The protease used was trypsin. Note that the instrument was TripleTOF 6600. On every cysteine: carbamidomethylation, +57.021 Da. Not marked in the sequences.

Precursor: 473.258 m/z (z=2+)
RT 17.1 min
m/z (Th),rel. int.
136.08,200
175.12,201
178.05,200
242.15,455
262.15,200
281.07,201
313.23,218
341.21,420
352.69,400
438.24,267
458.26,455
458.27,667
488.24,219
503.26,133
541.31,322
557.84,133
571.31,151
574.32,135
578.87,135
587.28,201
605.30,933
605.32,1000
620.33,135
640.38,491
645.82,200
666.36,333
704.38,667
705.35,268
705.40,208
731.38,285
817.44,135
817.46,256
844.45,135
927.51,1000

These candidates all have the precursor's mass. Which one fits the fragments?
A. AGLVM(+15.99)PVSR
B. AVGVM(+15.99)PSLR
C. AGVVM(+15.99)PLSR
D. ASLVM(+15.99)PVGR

Selected: A, AGLVM(+15.99)PVSR. Matched b and y ions per candidate: 9 for A, 1 for B, 3 for C and 1 for D.

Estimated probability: 90%
Fragment assignments: 175.12 = y1, 242.15 = b3, 262.15 = y2, 341.21 = b4, 352.69 = y6(2+), 458.27 = y4, 541.31 = y5-64, 605.30 = y5, 666.36 = b7-18, 704.38 = y6, 817.46 = y7